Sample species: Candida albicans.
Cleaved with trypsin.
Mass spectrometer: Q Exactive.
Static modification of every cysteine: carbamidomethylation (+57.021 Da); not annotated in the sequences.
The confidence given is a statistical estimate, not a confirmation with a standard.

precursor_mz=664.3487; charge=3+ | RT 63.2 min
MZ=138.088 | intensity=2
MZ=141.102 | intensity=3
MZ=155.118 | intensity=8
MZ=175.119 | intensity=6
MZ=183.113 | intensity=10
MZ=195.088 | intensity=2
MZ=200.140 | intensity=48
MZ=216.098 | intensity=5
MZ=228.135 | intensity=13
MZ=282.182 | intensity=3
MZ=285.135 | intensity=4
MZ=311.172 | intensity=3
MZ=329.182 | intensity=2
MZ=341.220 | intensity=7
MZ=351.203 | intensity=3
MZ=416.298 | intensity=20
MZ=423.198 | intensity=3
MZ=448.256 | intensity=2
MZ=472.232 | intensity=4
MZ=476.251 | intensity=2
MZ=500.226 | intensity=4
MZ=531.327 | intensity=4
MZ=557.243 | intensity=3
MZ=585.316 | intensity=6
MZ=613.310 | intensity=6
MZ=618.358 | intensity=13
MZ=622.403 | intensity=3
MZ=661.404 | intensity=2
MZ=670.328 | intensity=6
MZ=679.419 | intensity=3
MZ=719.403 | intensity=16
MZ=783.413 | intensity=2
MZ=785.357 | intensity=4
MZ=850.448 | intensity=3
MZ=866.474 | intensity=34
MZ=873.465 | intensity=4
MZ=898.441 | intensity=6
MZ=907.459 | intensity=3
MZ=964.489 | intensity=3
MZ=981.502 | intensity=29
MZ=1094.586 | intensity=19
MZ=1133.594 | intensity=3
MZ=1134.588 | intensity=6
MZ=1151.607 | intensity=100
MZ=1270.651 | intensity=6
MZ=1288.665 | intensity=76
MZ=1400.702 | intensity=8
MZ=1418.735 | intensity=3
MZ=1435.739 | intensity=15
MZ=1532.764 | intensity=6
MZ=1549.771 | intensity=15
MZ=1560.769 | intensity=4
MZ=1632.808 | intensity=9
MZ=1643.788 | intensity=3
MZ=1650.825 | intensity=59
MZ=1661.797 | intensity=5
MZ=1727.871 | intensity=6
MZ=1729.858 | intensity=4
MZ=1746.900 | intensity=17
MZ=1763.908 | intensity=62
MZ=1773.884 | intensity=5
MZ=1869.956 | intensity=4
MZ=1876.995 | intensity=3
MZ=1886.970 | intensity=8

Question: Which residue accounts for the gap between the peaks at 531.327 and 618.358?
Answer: The residue matching the gap of 87.031 is serine (S), residue mass 87.032.

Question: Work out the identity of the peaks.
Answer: 175.119 = y(1); 416.298 = y(3); 531.327 = y(4); 618.358 = y(5); 719.403 = y(6); 866.474 = y(7); 981.502 = y(8); 1094.586 = y(9); 1151.607 = y(10); 1288.665 = y(11); 1435.739 = y(12); 1549.771 = y(13); 1650.825 = y(14); 1763.908 = y(15); 1876.995 = y(16); 228.135 = b(2); 341.220 = b(3); 351.203 = y(6)-18^2; 1133.594 = y(10)-18; 1134.588 = y(10)-17; 1270.651 = y(11)-18; 1532.764 = y(13)-17; 1632.808 = y(14)-18; 200.140 = a(2); 195.088 = internal HG; 216.098 = internal TN; 285.135 = internal FH; 311.172 = internal LTN-18; 329.182 = internal LTN; 423.198 = internal HGLD; 476.251 = internal LTNF; 500.226 = internal TNFH

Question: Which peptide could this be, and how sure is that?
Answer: {"NLLTNFHGLDFTSDKLR": "high, 99%"}